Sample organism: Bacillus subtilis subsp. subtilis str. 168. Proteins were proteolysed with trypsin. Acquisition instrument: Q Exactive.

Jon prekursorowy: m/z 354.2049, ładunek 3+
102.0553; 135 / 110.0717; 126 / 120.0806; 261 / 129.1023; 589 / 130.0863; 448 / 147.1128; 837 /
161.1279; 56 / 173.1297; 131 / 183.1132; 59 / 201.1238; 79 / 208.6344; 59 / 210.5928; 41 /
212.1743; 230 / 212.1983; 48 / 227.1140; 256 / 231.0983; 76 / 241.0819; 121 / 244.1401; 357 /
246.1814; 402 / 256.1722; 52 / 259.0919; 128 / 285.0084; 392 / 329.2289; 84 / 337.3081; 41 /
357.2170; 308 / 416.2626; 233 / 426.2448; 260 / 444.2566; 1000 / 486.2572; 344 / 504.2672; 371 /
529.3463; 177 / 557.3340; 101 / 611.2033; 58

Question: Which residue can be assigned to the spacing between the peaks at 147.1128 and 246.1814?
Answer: Gap of 99.0686 observed, consistent with residue mass 99.0684 for valine (V).

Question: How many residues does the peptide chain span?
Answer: It contains 9 residues.

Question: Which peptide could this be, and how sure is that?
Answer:
1) SRISIEEVK (0.99)

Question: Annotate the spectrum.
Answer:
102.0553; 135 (Imm-E) / 110.0717; 126 (?) / 120.0806; 261 (?) / 129.1023; 589 (y_1-H2O) / 130.0863; 448 (y_1-NH3) / 147.1128; 837 (y_1) /
161.1279; 56 (?) / 173.1297; 131 (int(IS-CO)) / 183.1132; 59 (int(IS-H2O)) / 201.1238; 79 (int(IS)) / 208.6344; 59 (?) / 210.5928; 41 (?) /
212.1743; 230 (?) / 212.1983; 48 (?) / 227.1140; 256 (b_2-NH3) / 231.0983; 76 (int(EE-CO)) / 241.0819; 121 (int(EE-H2O)) / 244.1401; 357 (b_2) /
246.1814; 402 (y_2) / 256.1722; 52 (?) / 259.0919; 128 (int(EE)) / 285.0084; 392 (?) / 329.2289; 84 (a_3) / 337.3081; 41 (?) /
357.2170; 308 (y_3-H2O) / 416.2626; 233 (a_4) / 426.2448; 260 (b_4-H2O) / 444.2566; 1000 (b_4) / 486.2572; 344 (y_4-H2O) / 504.2672; 371 (y_4) /
529.3463; 177 (?) / 557.3340; 101 (?) / 611.2033; 58 (?)

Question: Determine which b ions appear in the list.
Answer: b2 and b4.

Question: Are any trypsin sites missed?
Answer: The chain stayed uncut after R2, which makes 1.

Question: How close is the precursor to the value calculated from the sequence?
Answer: Calculation gives m/z 354.2048, hence an error of +0.4 ppm.